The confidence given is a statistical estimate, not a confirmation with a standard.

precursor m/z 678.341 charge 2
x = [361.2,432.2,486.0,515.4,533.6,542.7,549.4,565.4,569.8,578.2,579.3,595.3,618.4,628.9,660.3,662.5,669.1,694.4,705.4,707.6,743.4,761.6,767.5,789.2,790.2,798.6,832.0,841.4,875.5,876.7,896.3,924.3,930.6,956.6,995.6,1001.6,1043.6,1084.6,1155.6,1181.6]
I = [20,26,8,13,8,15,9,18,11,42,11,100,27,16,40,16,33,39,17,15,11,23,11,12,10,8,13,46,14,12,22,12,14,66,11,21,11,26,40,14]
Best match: VTAQDFVYAWR
Confidence: almost certain, 99%
Alternatives: -
Modified residues: none
Monoisotopic mass: 1354.6670 Da
Protein's organism: Staphylococcus aureus
Neutral mass: 1354.667 Da
Residues whose order the peaks leave open: none
Peak assignments: 361.2 [y2], 432.2 [y3], 515.4 [b5], 542.7 [y8²⁺], 578.2 [y9²⁺], 595.3 [y4], 628.9 [y10²⁺], 662.5 [b6], 669.1 [p-H2O²⁺], 694.4 [y5], 743.4 [b7-H2O], 841.4 [y6], 924.3 [b8], 956.6 [y7], 995.6 [b9], 1084.6 [y8], 1155.6 [y9], 1181.6 [b10]

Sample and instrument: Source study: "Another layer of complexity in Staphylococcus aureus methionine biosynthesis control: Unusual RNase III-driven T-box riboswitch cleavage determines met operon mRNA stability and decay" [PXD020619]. Derived from Staphylococcus aureus subsp. aureus str. Newman. Sample details: strain: Newman; material: cells; medium: chemically defined medium without methionine; treatment: methionine addition after methionine deprivation; dose: 10 mM methionine. Protease: trypsin. Low-resolution MS/MS; allow 0.5 m/z on fragment masses.